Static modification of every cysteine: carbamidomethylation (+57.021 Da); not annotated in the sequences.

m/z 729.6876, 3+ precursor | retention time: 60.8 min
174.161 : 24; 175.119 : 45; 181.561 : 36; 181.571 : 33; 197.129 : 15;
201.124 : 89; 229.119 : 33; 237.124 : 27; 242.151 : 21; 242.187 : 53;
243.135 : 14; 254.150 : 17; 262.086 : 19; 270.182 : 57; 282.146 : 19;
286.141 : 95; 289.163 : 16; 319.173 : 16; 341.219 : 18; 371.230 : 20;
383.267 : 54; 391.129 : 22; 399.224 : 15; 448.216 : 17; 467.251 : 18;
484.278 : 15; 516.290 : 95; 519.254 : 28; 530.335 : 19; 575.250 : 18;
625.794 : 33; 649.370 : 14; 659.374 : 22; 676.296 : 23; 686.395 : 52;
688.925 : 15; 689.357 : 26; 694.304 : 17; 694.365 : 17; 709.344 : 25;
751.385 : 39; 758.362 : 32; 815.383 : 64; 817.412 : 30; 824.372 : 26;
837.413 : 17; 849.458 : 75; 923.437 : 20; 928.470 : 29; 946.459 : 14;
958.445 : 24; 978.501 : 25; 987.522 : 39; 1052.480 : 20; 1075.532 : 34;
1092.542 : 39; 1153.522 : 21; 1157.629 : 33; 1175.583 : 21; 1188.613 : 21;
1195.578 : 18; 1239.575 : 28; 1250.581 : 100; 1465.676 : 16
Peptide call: DLGIYTDAVM[+15.9949]NEYK[+42.0106]GK[+42.0106]NR
Est. probability: 0.90
Mods: oxidation on M10, acetylation on K14 and acetylation on K16
Formula: C94H147N25O33S
Calculated monoisotopic mass: 2186.0314 Da
Intensity explained: 34%
Backbone bonds with an ion: 11 of 17
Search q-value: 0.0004
From protein: Myosin-5 (MYO5, Q04439)
Location: 81-98
Taxon: Saccharomyces cerevisiae
Peaks accounted for: 175.12 = y1; 201.12 = a2; 229.12 = b2; 286.14 = b3; 289.16 = y2; 371.23 = a4; 391.13 = int M[+15.9949]NE; 399.22 = b4; 516.29 = y4; 686.40 = y5; 849.46 = y6; 978.50 = y7; 1092.54 = y8; 1175.58 = y9-CH4SO; 1239.58 = y9

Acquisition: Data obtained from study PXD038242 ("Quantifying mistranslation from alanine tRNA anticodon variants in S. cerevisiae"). Derived from Saccharomyces cerevisiae. Recorded for this sample: material: cells; medium: medium lacking leucine and uracil. Cleavage enzyme: trypsin. Fragmentation by HCD; spectra measured on Orbitrap Eclipse.